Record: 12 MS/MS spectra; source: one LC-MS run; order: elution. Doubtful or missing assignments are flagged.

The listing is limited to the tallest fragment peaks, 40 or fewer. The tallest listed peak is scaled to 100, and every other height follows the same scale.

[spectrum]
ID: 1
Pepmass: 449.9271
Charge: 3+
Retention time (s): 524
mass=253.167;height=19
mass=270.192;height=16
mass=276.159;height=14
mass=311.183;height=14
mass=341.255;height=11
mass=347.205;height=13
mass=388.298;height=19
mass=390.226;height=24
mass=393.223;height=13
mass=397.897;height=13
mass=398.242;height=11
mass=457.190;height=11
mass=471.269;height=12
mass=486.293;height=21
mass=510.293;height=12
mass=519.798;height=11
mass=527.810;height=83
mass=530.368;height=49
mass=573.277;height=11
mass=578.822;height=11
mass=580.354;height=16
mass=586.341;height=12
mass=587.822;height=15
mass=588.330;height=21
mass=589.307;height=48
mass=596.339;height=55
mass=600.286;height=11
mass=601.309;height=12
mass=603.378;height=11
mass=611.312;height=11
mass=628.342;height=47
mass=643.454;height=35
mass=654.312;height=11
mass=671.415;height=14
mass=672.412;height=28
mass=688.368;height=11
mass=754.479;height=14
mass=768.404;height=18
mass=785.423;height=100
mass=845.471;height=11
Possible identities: {"GVHLRPVNQTAR": "near certain"}
Calculated mass: 1346.7531 Da | Cleavages seen: 7 of 11 | Observed mass: 1346.759 Da
Labelled peaks:
- 270.192: LR internal
- 347.205: y3
- 393.223: y7^2
- 397.897: y10^3
- 471.269: y8^2
- 527.810: y9^2
- 578.822: b11-NH3^2
- 587.822: y10-NH3^2
- 589.307: y5
- 596.339: y10^2
- 688.368: y6
- 768.404: y7-NH3
- 785.423: y7

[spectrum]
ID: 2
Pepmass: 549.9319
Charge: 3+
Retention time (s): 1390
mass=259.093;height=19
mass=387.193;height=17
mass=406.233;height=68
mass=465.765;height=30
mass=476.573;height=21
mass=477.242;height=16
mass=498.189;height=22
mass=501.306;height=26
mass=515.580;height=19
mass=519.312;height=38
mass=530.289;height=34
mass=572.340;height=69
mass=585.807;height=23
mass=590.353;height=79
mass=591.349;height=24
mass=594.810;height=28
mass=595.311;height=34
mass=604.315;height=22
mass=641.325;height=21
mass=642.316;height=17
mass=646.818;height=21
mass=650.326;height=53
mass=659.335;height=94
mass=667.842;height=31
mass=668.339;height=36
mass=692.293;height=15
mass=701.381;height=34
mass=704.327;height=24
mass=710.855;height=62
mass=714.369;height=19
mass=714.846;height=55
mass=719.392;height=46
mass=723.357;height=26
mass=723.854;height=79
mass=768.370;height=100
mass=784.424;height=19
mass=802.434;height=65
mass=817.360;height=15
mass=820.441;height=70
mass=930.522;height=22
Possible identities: none found
Observed mass: 1646.774 Da

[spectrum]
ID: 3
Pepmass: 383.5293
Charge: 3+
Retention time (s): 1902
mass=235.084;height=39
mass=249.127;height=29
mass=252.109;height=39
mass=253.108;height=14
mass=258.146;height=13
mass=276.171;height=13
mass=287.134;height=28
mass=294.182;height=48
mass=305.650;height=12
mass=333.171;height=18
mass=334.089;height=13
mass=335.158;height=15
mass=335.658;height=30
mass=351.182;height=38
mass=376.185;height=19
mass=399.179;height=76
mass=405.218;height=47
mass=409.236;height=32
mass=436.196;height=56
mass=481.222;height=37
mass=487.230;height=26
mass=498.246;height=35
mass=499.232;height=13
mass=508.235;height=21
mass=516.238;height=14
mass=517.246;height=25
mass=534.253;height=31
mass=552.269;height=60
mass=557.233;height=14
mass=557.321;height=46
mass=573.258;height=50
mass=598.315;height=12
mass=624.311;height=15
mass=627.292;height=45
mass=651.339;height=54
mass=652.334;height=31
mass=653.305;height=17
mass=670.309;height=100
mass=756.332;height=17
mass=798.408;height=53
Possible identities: {"VNHFVEEFK": "near certain"}
Calculated mass: 1147.5662 Da | Cleavages seen: 4 of 8 | Observed mass: 1147.566 Da
Labelled peaks:
- 276.171: y2-H2O
- 294.182: y2
- 333.171: b3-H2O
- 351.182: b3
- 399.179: NHF internal
- 405.218: y3-H2O
- 481.222: b4-NH3
- 498.246: b4
- 534.253: y4-H2O
- 552.269: y4
- 651.339: y5
- 798.408: y6

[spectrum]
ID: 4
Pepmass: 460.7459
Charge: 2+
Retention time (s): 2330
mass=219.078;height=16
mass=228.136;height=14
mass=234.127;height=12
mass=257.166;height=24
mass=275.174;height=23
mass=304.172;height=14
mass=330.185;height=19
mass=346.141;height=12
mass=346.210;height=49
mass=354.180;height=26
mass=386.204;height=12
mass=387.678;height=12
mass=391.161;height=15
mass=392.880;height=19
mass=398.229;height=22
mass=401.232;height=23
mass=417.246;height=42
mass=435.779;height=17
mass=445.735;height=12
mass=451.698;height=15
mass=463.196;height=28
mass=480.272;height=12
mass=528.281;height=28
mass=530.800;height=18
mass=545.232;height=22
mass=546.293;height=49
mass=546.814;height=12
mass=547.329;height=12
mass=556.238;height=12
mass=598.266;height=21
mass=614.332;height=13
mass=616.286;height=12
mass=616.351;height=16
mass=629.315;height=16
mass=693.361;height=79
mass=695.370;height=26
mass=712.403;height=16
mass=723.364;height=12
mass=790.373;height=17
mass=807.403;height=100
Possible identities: {"LNFEAAQK": "near certain"}
Calculated mass: 919.4763 Da | Cleavages seen: 6 of 7 | Observed mass: 919.477 Da
Labelled peaks:
- 228.136: b2
- 275.174: y2
- 346.210: y3
- 391.161: NFE internal
- 417.246: y4
- 528.281: y5-H2O
- 546.293: y5
- 693.361: y6
- 790.373: y7-NH3
- 807.403: y7

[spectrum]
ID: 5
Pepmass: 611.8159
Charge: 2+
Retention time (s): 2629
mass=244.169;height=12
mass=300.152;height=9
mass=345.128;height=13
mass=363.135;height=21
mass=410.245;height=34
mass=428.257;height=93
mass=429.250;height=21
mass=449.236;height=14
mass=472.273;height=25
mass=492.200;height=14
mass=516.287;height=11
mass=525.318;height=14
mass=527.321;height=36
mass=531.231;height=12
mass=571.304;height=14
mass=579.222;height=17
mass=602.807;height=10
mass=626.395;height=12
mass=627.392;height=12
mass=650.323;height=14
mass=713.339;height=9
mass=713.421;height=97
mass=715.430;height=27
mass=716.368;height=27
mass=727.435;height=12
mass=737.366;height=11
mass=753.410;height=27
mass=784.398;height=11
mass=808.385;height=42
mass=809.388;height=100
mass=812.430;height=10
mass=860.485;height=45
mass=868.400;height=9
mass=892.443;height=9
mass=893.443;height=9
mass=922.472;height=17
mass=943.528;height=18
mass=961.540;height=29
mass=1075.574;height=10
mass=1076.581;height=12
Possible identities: {"M(ox)NTFSVVPSPK": "near certain"}
Calculated mass: 1221.6064 Da | Cleavages seen: 8 of 10 | Observed mass: 1221.617 Da
Labelled peaks:
- 244.169: y2
- 345.128: b3-H2O
- 363.135: b3
- 410.245: y4-H2O
- 428.257: y4
- 472.273: y9-H2O^2
- 492.200: b4-H2O
- 527.321: y5
- 579.222: b5-H2O
- 602.807: prec-H2O^2
- 626.395: y6
- 713.421: y7
- 860.485: y8
- 943.528: y9-H2O
- 961.540: y9
- 1075.574: y10
- 1076.581: y10+i

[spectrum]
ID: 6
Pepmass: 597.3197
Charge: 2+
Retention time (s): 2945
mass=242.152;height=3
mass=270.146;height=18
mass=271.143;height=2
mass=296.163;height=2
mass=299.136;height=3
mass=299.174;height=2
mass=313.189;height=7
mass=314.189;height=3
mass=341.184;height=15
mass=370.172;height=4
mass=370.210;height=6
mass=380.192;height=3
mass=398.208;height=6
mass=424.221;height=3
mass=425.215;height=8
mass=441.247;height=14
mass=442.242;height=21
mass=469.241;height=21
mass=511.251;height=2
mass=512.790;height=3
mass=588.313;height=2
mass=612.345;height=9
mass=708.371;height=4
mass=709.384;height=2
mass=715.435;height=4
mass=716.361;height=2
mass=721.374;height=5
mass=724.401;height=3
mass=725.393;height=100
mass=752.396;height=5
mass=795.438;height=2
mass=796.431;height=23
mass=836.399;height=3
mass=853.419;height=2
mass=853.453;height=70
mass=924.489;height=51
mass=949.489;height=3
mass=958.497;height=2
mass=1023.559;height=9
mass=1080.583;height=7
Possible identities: none found
Observed mass: 1192.625 Da

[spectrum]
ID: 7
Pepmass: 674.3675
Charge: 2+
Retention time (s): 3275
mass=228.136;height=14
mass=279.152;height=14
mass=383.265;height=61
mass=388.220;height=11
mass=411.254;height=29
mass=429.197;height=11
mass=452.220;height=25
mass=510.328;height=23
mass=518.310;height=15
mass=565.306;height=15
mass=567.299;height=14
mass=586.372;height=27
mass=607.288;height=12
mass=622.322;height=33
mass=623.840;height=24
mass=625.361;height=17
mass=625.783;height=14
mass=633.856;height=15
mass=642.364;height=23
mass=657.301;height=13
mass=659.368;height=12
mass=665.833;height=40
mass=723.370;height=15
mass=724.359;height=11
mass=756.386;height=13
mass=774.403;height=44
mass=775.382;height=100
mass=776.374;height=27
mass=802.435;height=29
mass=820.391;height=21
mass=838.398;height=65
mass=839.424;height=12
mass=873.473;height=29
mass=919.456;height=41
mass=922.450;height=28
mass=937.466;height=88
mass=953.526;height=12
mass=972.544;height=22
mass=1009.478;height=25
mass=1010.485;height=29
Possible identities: {"TLT(-h2o)IVDTGIGM(ox)TK": "likely", "T(-h2o)LTIVDTGIGM(ox)TK": "long shot", "T(-h2o)LTLVDTGIGM(ox)TK": "long shot"}
Observed mass: 1346.720 Da
Labelled peaks, assuming the first:
- 228.136: GIG internal
- 383.265: a4
- 388.220: y4-CH4SO
- 411.254: b4
- 452.220: y4
- 510.328: b5
- 565.306: y5
- 567.299: y11^2
- 622.322: y6
- 623.840: y12^2
- 625.361: b6
- 642.364: prec-CH4SO^2
- 659.368: y7-CH4SO
- 723.370: y7
- 774.403: y8-CH4SO
- 820.391: y8-H2O
- 838.398: y8
- 873.473: y9-CH4SO
- 919.456: y9-H2O
- 937.466: y9
- 953.526: b10

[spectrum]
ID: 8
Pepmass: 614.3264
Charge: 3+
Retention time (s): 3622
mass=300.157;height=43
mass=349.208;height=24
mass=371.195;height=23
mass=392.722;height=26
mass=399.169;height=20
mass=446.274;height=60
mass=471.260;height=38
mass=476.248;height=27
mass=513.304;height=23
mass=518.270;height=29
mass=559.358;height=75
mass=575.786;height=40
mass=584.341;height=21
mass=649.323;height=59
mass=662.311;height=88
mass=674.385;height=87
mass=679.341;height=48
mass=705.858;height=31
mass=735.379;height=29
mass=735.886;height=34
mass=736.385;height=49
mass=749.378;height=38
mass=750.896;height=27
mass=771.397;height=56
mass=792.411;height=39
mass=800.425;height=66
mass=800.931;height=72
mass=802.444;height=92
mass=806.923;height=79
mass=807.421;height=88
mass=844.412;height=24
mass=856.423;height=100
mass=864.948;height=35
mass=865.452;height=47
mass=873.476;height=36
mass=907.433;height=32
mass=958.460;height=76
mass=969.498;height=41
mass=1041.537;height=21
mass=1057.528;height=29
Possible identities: {"DLAALGDKVNS(-h2o)LGETAER": "very likely"}
Calculated mass: 1839.9327 Da | Cleavages seen: 9 of 17 | Observed mass: 1839.957 Da
Labelled peaks:
- 300.157: b3
- 371.195: b4
- 476.248: y4
- 662.311: y6
- 679.341: y13^2
- 735.886: y14^2
- 736.385: y14^2+i
- 771.397: y15^2
- 806.923: y16^2
- 807.421: y16^2+i
- 844.412: y8
- 958.460: y9
- 1057.528: y10

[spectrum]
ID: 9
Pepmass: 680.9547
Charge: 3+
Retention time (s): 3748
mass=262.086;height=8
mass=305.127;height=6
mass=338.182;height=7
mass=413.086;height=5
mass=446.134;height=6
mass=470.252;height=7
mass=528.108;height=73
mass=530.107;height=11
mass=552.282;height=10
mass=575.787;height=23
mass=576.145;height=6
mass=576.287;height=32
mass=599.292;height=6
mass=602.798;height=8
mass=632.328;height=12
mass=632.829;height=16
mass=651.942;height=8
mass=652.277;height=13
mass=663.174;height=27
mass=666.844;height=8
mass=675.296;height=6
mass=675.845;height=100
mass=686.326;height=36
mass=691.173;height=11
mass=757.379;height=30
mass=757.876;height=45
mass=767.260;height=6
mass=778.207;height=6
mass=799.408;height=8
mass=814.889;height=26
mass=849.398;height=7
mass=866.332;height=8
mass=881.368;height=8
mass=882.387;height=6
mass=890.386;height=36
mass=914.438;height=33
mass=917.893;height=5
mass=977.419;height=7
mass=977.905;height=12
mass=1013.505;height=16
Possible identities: {"SC(pam)C(triox)DYSLHVDISEWHK": "very likely"}
Calculated mass: 2039.8353 Da | Cleavages seen: 13 of 15 | Observed mass: 2039.842 Da
Labelled peaks:
- 262.086: b2
- 338.182: SLH internal
- 470.252: y3
- 528.108: b4
- 575.787: y9^2
- 576.287: y9^2+i
- 599.292: y4
- 632.328: y10^2
- 632.829: y10^2+i
- 651.942: y15^3
- 652.277: y15^3+i
- 663.174: a5
- 666.844: y11-H2O^2
- 675.845: y11^2
- 686.326: y5
- 691.173: b5
- 757.379: y12^2
- 757.876: y12^2+i
- 778.207: b6
- 799.408: y6
- 814.889: y13^2
- 890.386: y14^2
- 914.438: y7
- 977.419: y15^2
- 1013.505: y8

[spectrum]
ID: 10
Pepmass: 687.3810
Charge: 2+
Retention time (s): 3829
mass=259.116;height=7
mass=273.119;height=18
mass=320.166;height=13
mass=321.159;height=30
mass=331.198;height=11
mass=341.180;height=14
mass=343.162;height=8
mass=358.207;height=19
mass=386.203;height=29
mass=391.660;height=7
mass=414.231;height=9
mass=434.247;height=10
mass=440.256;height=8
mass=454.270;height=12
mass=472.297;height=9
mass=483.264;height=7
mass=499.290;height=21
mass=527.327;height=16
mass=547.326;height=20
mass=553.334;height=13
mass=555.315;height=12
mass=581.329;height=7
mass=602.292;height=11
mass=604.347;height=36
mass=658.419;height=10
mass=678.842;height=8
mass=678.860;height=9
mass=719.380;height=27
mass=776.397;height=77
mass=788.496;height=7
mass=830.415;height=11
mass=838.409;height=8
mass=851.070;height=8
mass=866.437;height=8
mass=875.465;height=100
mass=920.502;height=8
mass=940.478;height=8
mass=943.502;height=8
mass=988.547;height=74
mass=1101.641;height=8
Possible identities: {"SANILVGN(deam)GLIC(pam)K": "near certain"}
Calculated mass: 1372.7384 Da | Cleavages seen: 9 of 12 | Observed mass: 1372.747 Da
Labelled peaks:
- 273.119: b3
- 321.159: y2
- 343.162: GN(deam)GL internal
- 358.207: a4
- 386.203: b4
- 434.247: y3
- 499.290: b5
- 547.326: y4
- 581.329: b6-NH3
- 604.347: y5
- 678.860: prec-NH3^2
- 719.380: y6
- 776.397: y7
- 875.465: y8
- 988.547: y9
- 1101.641: y10

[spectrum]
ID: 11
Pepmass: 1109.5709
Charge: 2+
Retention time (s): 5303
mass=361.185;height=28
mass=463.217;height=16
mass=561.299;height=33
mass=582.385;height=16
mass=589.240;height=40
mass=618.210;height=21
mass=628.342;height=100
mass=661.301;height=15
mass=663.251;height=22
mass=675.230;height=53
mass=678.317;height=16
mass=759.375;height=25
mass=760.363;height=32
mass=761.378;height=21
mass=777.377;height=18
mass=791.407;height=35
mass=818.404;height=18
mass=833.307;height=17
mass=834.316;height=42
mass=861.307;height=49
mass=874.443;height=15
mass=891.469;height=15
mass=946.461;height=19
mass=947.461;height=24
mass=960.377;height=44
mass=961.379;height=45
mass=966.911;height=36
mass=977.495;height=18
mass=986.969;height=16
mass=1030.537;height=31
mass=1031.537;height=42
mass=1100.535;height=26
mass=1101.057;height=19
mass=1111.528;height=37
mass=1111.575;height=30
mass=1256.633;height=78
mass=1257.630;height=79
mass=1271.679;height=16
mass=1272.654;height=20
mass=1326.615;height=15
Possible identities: {"ASAFALQEQPVVNAVIDDTTK via the M+1 peak": "long shot", "ASAFALQEQPVVN(deam)AVIDDTTK": "long shot"}
Observed mass: 2217.127 Da (M+1 peak)
Labelled peaks, assuming the first:
- 561.299: b6
- 791.407: y7
- 818.404: b8
- 946.461: b9
- 947.461: b9+i
- 1271.679: y12

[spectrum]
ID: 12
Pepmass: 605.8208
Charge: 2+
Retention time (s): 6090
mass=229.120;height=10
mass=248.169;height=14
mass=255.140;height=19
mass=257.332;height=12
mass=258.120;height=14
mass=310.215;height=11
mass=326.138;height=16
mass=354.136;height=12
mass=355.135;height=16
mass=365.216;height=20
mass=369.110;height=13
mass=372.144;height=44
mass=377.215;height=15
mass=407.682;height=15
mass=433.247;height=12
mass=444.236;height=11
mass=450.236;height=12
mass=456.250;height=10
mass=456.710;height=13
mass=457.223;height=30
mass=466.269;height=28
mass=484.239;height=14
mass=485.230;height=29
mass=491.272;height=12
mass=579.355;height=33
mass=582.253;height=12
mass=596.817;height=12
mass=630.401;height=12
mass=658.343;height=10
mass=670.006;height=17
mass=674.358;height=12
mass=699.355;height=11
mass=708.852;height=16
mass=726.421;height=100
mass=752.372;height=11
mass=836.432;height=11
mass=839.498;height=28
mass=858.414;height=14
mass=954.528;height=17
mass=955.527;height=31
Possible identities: {"(fo)-VEDLFLTFAK": "very likely"}
Calculated mass: 1209.6281 Da | Cleavages seen: 6 of 9 | Observed mass: 1209.627 Da
Labelled peaks:
- 229.120: a2
- 354.136: b3-H2O
- 365.216: y3
- 372.144: b3
- 433.247: LTFA internal
- 466.269: y4
- 485.230: b4
- 579.355: y5
- 596.817: prec-H2O^2
- 726.421: y6
- 839.498: y7
- 954.528: y8

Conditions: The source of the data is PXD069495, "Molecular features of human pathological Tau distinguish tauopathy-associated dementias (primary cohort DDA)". Species: Homo sapiens. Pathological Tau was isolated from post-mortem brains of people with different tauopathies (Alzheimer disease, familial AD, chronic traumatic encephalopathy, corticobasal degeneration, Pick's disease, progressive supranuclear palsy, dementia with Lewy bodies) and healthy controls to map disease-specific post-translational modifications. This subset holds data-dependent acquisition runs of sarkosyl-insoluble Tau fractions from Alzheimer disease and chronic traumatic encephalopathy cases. Cortex homogenised, sarkosyl-insoluble fraction isolated by ultracentrifugation, FASP trypsin digestion with acrylamide alkylation, C18 desalting; nanoElute C18 90 min gradient on timsTOF Pro in DDA-PASEF mode. Recorded for this sample: material: cerebral cortex; clinical group: Alzheimer disease; extract: sarkosyl-insoluble fraction. Proteolysis was carried out with trypsin. For these measurements the instrument was timsTOF Pro.